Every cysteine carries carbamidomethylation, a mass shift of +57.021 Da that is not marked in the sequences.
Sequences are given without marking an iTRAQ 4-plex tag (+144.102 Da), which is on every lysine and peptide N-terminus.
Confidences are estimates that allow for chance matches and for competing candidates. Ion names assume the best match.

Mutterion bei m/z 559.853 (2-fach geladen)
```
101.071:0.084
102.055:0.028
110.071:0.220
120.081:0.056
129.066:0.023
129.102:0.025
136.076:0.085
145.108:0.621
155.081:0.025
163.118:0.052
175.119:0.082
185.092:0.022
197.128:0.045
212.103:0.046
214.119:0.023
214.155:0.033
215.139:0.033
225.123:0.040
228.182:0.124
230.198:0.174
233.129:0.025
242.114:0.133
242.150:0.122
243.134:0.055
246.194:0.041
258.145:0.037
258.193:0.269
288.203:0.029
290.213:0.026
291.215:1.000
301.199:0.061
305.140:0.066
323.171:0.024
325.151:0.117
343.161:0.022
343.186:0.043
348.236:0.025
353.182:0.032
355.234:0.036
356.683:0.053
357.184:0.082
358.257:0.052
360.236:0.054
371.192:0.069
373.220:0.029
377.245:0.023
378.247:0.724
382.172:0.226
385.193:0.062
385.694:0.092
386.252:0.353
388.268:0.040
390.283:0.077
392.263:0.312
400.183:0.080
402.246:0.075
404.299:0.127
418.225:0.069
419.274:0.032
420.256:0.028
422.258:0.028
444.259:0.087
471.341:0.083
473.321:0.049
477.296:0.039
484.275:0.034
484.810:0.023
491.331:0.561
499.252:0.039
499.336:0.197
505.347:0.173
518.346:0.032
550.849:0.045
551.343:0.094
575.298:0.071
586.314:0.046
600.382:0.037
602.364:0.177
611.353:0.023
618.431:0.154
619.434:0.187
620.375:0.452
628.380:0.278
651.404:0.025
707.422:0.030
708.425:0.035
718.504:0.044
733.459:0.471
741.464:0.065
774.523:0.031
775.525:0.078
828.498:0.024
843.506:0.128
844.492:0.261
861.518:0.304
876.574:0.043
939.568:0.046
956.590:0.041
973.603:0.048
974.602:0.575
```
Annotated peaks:
101.071: imm Q
102.055: imm E
145.108: whole tag
214.155: internal-QL-CO
215.139: internal-LE-CO
225.123: internal-LE-H2O
230.198: a1
242.150: internal-QL
243.134: internal-LE
258.193: b1
291.215: y1
353.182: internal-QLE-H2O
358.257: a2
360.236: y2-H2O
371.192: internal-QLE
378.247: y2
386.252: b2
422.258: y6-H2O++
471.341: a3
473.321: y3-H2O
484.275: internal-QLEL
491.331: y3
499.336: b3
550.849: precursor-H2O++
551.343: precursor-NH3++
600.382: a4
602.364: y4-H2O
611.353: b4-NH3
620.375: y4
628.380: b4
733.459: y5
741.464: b5
828.498: b6
843.506: y6-H2O
844.492: y6-NH3
861.518: y6
Sequences that fit:
1. LQLELSK: 0.99
Share of listed intensity explained: 60%
Bonds covered: 6 of 6
From protein: Prelamin-A/C (Lmna, P48678)
Protein positions: 102-108
Protein's organism: Mus musculus
Precursor neutral mass: 1117.691 Da
Order taken from the database: none

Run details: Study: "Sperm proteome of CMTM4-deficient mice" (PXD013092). The sample was obtained from Mus musculus. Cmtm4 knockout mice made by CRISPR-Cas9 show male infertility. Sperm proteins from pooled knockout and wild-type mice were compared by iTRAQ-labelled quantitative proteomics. Sample conditions: material: sperm; itraq mix: Cmtm4 knockout and wild type. Proteins were cut into peptides with trypsin. The peptides were measured on Q Exactive.